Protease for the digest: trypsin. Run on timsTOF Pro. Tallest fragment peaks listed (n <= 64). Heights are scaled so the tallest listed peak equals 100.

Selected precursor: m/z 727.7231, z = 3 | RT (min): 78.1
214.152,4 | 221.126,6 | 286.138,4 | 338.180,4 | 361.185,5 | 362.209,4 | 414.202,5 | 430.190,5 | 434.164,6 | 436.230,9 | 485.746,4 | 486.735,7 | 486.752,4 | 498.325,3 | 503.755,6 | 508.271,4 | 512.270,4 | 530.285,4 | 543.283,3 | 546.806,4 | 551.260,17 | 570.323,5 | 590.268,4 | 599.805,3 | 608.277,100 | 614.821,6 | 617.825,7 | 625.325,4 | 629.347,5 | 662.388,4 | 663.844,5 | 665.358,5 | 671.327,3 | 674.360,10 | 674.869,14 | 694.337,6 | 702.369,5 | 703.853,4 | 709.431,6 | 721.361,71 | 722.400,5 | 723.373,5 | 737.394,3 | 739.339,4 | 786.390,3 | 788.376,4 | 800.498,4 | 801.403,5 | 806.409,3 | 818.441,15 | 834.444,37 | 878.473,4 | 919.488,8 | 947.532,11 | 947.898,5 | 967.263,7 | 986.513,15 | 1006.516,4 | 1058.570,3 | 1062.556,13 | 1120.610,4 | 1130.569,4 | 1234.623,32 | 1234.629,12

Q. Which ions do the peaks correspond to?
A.
436.230	y3
551.260	y4
608.277	y5
721.361	y6
361.185	y6 2+
834.444	y7
947.532	y8
1062.556	y9
362.209	b3
818.441	b7
919.488	b8
1006.516	b9
1234.629	b11
617.825	b11 2+
674.360	b12 2+
590.268	y5-H2O
665.358	b12-H2O 2+
221.126	a2
286.138	internal LGD
430.190	internal NDVT
434.164	internal GDNF

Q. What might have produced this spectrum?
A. TFLKNDVTSLDIILGDNFR
Assignment confidence: almost certain

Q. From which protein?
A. NTE family protein (SAMN05444388_10988, A0A1M5S1J3), residues 453 to 471; number of other genes with the same peptide: 1.

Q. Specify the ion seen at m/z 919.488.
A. m/z 919.488 is b8: the first 8 residues (TFLKNDVT), charge 1+.

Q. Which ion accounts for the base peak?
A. m/z: 608.277 | Ion: y5 | Description: the last 5 residues (GDNFR), charge 1+

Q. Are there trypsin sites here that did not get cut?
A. The sequence shows 1: after K4.